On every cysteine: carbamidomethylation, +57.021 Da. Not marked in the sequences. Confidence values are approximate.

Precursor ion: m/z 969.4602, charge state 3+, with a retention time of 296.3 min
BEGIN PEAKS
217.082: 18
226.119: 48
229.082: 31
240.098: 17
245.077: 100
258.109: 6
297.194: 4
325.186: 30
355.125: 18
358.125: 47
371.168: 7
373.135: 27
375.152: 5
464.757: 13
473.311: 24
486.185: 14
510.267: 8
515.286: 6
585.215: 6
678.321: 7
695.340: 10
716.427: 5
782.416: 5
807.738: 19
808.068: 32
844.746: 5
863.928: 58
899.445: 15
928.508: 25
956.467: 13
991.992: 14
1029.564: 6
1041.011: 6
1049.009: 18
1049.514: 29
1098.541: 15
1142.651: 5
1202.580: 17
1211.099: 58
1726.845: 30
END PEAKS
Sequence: (+42.01)-ADEQPQVNANAPGEGEDITPDKDGGVLK, 0.99
Formula: C121H192N34O49
Calculated monoisotopic mass: 2905.3577 Da
Mass error: +0.4 ppm
Intensity explained: 89%
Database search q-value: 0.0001
Source protein: peptidylprolyl isomerase (TRIADDRAFT_51478, B3RJB5)
Neutral mass: 2905.359 Da
Order not fixed by the main ion series: A1-D2, P5-Q6, P12-D17, P20-D21, K22-D23, G24-K28
Fragment ions:
BEGIN PEAKS
217.082: 18 int DE-CO
226.119: 48 int QP
229.082: 31 b2
240.098: 17 int EQ-H2O
245.077: 100 int DE
258.109: 6 int EQ
297.194: 4 ?
325.186: 30 int PQV
355.125: 18 int DEQ-H2O
358.125: 47 b3
371.168: 7 int NANA
373.135: 27 int DEQ
375.152: 5 ?
464.757: 13 y9²⁺
473.311: 24 y5
486.185: 14 b4
510.267: 8 int PQVNA
515.286: 6 y10²⁺
585.215: 6 int PGEGED
678.321: 7 ?
695.340: 10 ?
716.427: 5 y7
782.416: 5 ?
807.738: 19 ?
808.068: 32 ?
844.746: 5 ?
863.928: 58 y17²⁺
899.445: 15 y18²⁺
928.508: 25 y9
956.467: 13 y19²⁺
991.992: 14 y20²⁺
1029.564: 6 y10
1041.011: 6 ?
1049.009: 18 y21²⁺
1049.514: 29 y21²⁺ iso1
1098.541: 15 y22²⁺
1142.651: 5 y11
1202.580: 17 y24-NH3²⁺
1211.099: 58 y24²⁺
1726.845: 30 y17
END PEAKS

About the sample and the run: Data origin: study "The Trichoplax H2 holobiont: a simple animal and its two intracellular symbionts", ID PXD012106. The specimen is from Trichoplax sp. H2. Sample conditions: material: whole animals. Peptides were produced with trypsin as the protease. The peptide ions were fragmented by HCD; the mass spectrometer was Q Exactive.